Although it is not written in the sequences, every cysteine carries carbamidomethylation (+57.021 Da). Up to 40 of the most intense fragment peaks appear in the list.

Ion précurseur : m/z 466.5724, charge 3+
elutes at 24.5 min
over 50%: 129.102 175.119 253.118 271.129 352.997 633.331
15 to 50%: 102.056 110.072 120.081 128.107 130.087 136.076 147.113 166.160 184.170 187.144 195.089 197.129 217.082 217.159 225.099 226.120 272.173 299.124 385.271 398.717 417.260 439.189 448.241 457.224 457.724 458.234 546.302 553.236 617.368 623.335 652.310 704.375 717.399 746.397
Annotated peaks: Imm-E = 102.056, Imm-H = 110.072, y(1)-H2O+ = 129.102, y(1)-NH3+ = 130.087, y(1)+ = 147.113, b(2)+ = 225.099, b(4)+ = 439.189, b(5)+ = 553.236, y(5)+ = 617.368, b(6)+ = 652.310, y(6)+ = 746.397
Sequence: SHDVNVEDLNKK 0.99
Mods: none
Molecular formula: C58H96N18O22
Organism: Mus musculus
Order not fixed by the main ion series: S1-H2, D3-V4, D8-K11

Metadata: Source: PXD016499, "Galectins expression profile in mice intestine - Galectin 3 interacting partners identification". Sampled organism(s): Mus musculus. Recorded for this sample: strain: C57BL/6; material: jejunum enterocytes. Proteins were subjected to digestion with trypsin. The fragmentation method was HCD.